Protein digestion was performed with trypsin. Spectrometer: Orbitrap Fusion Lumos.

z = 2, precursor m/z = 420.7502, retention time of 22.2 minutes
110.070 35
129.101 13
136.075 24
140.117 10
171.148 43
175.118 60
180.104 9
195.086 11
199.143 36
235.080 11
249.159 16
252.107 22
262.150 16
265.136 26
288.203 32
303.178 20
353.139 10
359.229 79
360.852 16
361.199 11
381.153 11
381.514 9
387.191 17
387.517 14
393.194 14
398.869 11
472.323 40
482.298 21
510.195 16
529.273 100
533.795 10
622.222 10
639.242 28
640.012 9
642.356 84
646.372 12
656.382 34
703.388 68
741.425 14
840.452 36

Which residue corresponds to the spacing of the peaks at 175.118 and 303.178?
Gap 128.060: glutamine (Q), residue mass 128.059.

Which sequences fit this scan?
VVLPEQR [good]

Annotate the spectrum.
171.148: a2, 175.118: y1, 199.143: b2, 265.136: y4 2+, 303.178: y2, 529.273: y4, 642.356: y5, 741.425: y6

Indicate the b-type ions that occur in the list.
b2.

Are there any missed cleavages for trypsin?
Missed cleavages: none.